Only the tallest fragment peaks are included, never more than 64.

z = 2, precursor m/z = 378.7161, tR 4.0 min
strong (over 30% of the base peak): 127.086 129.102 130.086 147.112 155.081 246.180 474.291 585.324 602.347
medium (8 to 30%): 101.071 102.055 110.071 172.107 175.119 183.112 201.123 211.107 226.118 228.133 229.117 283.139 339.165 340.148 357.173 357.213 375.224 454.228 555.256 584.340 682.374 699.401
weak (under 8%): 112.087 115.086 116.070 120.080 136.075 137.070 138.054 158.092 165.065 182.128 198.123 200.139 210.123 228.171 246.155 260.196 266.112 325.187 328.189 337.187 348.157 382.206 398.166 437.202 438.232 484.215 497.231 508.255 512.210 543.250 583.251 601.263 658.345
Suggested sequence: GPQVEVK 0.98
Elemental formula: C33H57N9O11
Monoisotopic mass: 755.4178 Da
Share of listed intensity explained: 81%
Backbone bonds with an ion: 6 of 6
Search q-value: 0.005
Order not fixed by the main ion series: none
Explained peaks:
101.071  Q immonium
102.055  E immonium
127.086  a2
129.102  y1-H2O
130.086  y1-NH3
137.070  b2-H2O
147.112  y1
155.081  b2
198.123  int PQ-CO
200.139  int QV-CO
201.123  int VE-CO
211.107  int VE-H2O
226.118  int PQ
228.133  int QV
228.171  y2-H2O
229.117  int VE
246.180  y2
266.112  b3-NH3
283.139  b3
325.187  int PQV
339.165  int QVE-H2O
357.173  int QVE
357.213  y3-H2O
375.224  y3
382.206  b4
454.228  int PQVE
474.291  y4
584.340  y5-H2O
585.324  y5-NH3
602.347  y5
682.374  y6-NH3
699.401  y6

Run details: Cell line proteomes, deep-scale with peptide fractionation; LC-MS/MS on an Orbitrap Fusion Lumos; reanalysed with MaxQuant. Protease used: trypsin. Acquired on Orbitrap Fusion Lumos.